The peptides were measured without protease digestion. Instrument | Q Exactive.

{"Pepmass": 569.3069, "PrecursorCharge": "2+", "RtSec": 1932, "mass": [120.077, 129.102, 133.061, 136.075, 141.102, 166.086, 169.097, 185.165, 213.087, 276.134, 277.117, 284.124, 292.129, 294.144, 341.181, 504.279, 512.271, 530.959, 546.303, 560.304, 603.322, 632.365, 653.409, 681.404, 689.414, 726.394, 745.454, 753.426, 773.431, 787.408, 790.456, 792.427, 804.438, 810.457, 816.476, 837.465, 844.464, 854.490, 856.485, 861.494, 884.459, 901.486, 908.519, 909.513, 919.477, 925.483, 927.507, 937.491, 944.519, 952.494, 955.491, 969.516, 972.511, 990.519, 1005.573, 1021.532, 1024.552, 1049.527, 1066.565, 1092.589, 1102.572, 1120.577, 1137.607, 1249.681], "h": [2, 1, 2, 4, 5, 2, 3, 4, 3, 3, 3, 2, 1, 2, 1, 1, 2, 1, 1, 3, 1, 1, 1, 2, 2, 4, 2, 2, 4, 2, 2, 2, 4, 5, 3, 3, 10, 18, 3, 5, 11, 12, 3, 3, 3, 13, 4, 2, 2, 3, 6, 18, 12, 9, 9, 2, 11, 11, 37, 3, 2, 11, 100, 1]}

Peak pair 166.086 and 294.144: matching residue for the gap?
A residue mass of 128.059, that of glutamine (Q), matches the observed gap of 128.058.

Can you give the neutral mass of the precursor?
1136.599 Da [(m/z − 1.00728) × 2].

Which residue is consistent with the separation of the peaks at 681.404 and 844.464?
The gap equals 163.060 and corresponds to tyrosine (Y), which has a residue mass of 163.063.

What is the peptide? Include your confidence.
#1 APDKRIYQF	99%

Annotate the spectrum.
imm. Y: 136.075
a2: 141.102
y1: 166.086
b2: 169.097
y2-H2O: 276.134
y2-NH3: 277.117
b3: 284.124
y2: 294.144
int PDK: 341.181
precursor-H2O(2+): 560.304
a6: 653.409
b6: 681.404
y5: 726.394
int PDKRIY: 773.431
a7: 816.476
y6-NH3: 837.465
b7: 844.464
y6: 854.490
y7-NH3: 952.494
b8-NH3: 955.491
y7: 969.516
y8: 1066.565
precursor: 1137.607

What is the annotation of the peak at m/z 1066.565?
The ion y8 accounts for m/z 1066.565: the last 8 residues (PDKRIYQF), charge 1+.